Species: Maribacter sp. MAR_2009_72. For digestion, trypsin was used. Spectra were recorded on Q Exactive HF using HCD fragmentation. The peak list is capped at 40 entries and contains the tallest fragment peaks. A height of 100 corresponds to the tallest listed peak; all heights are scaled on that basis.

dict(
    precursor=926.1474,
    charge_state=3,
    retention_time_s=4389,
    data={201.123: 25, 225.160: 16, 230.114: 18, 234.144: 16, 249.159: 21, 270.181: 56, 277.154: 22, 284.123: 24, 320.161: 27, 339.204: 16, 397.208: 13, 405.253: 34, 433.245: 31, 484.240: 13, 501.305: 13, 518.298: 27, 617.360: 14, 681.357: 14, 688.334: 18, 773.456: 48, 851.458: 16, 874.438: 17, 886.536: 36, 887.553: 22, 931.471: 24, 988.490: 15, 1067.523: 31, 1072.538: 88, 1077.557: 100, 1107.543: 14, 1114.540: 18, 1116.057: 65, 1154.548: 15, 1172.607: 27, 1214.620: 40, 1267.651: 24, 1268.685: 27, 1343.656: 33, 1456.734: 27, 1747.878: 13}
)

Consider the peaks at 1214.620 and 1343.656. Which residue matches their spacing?
The step is 129.036; glutamate (E) has residue mass 129.043 and matches it.

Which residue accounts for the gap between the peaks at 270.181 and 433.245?
The two peaks differ by 163.064; this matches tyrosine (Y), residue mass 163.063.

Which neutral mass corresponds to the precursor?
Take the m/z, subtract 1.00728, multiply what remains by 3, and you get 2775.420 Da.

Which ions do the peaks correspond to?
234.144 y2 +SK; 518.298 y5 +GNL; 681.357 y6 +Y; 851.458 y8 +GL; 1077.557 y10 +PE; 1214.620 y11 +H; 1343.656 y12 +E; 1456.734 y13 +I; 1747.878 y15 +YQ; 874.438 y15++; 988.490 y17++ +DL; 1072.538 y19++ +PA; 1116.057 y20++ +S; 1172.607 y21++ +L; 270.181 b3 +LGV; 433.245 b4 +Y; 1107.543 y20-NH3++; 405.253 a4; 201.123 internal LS; 249.159 internal YL-CO; 277.154 internal YL; 284.123 internal PAD; 320.161 internal GVY; 397.208 internal PADL; 688.334 internal PADLYQ

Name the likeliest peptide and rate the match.
LGVYLSPADLYQIEHPEGLYGNLSK
Conf.: 99%